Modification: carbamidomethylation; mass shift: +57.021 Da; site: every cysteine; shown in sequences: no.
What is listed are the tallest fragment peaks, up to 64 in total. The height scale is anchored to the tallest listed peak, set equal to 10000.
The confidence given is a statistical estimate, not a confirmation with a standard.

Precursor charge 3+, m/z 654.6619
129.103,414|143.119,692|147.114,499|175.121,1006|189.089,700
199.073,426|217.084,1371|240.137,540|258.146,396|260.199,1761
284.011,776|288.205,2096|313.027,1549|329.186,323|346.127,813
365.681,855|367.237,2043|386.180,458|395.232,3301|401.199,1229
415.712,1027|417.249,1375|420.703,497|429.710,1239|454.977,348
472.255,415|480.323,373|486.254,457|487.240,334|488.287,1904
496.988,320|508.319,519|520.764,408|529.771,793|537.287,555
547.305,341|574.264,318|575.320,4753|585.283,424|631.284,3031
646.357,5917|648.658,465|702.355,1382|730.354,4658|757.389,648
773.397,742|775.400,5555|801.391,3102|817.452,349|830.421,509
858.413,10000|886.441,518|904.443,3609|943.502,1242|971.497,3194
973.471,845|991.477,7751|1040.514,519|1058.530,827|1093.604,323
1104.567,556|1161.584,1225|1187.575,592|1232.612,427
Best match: RN(deam)NSTGVAGLSEEASAELR, tentative, 50%; else RNN(deam)STGVAGLSEEASAELR, tentative, 50%
Source protein: Sarcoplasmic reticulum histidine-rich calcium-binding protein (HRC, P23327) | Location: 40-58
Ion assignments (best match):
858.413,b(9)
991.477,y(9)
646.357,y(6)
775.400,y(7)
575.320,y(5)
730.354,b(7)
904.443,y(8)
971.497,b(10)
801.391,b(8)
631.284,b(6)
288.205,y(2)
488.287,y(4)
702.355,a(7)
417.249,y(3)
217.084,int. SE
943.502,a(10)
429.710,b(9)++
401.199,b(8)++
1161.584,y(11)
175.121,y(1)
365.681,b(7)++
973.471,y(9)-H2O
1058.530,b(11)
346.127,int. SEE
529.771,b(11)++
773.397,a(8)
189.089,int. ST
757.389,y(7)-H2O
1187.575,b(12)
1104.567,y(10)
240.137,int. TGV-H2O
1040.514,b(11)-H2O
886.441,y(8)-H2O
830.421,a(9)
420.703,b(9)-H2O++
648.658,precursor-H2O+++
386.180,b(3)
486.254,b(10)++
1232.612,y(12)
199.073,int. SE-H2O
585.283,b(12)-H2O++
520.764,b(11)-H2O++
258.146,int. TGV
487.240,y(9)-H2O++
329.186,int. TGVA
574.264,b(5)

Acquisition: The sample was sourced from Homo sapiens. The experiment used HCD for fragmentation.